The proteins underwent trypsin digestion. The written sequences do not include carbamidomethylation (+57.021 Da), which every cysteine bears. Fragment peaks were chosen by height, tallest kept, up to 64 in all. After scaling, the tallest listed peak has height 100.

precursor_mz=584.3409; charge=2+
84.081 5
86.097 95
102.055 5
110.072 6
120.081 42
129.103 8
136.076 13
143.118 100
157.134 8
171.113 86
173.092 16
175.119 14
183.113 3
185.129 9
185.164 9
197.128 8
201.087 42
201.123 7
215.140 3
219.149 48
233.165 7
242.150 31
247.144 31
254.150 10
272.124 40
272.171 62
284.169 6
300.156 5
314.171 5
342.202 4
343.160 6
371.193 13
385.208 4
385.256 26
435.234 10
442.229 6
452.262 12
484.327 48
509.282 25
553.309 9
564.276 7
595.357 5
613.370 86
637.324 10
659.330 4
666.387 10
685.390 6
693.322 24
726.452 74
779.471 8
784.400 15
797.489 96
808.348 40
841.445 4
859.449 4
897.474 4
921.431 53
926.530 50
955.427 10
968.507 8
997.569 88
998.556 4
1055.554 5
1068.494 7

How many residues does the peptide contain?
It contains 11 residues.

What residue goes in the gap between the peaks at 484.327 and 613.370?
Here the gap is 129.043, a match for glutamate (E) with its residue mass of 129.043.

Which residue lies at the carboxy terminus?
Arginine (R)

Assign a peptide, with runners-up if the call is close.
AVAEALEVIPR
Est. probability: 99%
Lower-ranked matches: none found

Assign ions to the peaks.
175.119 = y1, 272.171 = y2, 385.256 = y3, 484.327 = y4, 613.370 = y5, 726.452 = y6, 797.489 = y7, 926.530 = y8, 997.569 = y9, 171.113 = b2, 242.150 = b3, 371.193 = b4, 442.229 = b5, 595.357 = y5-H2O, 779.471 = y7-H2O, 143.118 = a2, 157.134 = internal-AL-CO, 173.092 = internal-AE-CO, 185.129 = internal-AL, 201.087 = internal-AE, 272.124 = internal-AEA, 300.156 = internal-VAE, 314.171 = internal-EAL, 342.202 = internal-LEV, 385.208 = internal-AEAL, 86.097 = imm L/I, 102.055 = imm E
Likely co-fragmented peptide: ISALFTTYPR (2+, m/z 584.82): 201.123 = b2, 435.234 = y3, 784.400 = y6, 897.474 = b8, 1055.554 = y9